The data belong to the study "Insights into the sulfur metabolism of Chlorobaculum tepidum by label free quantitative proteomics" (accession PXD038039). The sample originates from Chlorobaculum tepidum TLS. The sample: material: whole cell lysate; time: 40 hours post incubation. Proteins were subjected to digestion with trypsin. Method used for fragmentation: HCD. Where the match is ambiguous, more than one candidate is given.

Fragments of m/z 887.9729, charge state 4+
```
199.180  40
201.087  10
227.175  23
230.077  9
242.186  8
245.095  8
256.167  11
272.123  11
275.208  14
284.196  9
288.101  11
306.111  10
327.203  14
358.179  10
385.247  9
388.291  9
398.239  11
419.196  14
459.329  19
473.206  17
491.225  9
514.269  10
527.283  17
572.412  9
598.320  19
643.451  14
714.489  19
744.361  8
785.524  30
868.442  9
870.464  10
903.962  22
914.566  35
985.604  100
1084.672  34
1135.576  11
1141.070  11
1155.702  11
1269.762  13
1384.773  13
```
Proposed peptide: ILGTM[Oxidation]LGGYNVKPM[Oxidation]IDALSSADNAVAEAAALALKK
Assignment confidence: 99%
Runners-up: nothing close
Mods: oxidation on M5 and oxidation on M14
Molecular formula: C155H262N40O50S2
Calculated monoisotopic mass: 3547.8630 Da
Bonds covered: 19 of 34
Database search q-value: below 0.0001
Protein: Aconitate hydratase B (acn, Q8KEY9)
Position in protein: 91-125
Fragment ions: {"y2": 275.208, "y3": 388.291, "y4": 459.329, "y5": 572.412, "y6": 643.451, "y7": 714.489, "y8": 785.524, "y9": 914.566, "y10": 985.604, "y11": 1084.672, "y12": 1155.702, "y13": 1269.762, "y14": 1384.773, "b2": 227.175, "b3": 284.196, "b4": 385.247, "b11": 1135.576, "b16^2+": 868.442, "b17^2+": 903.962, "b5-H2O": 514.269, "a2": 199.180, "internal AE": 201.087, "internal DN": 230.077, "internal LK": 242.186, "internal PM[Oxidation]": 245.095, "internal AAL": 256.167, "internal AEA": 272.123, "internal GTM[Oxidation]-H2O": 288.101, "internal GTM[Oxidation]": 306.111, "internal AAAL": 327.203, "internal PM[Oxidation]I": 358.179, "internal LGTM[Oxidation]": 419.196, "internal PM[Oxidation]ID": 473.206}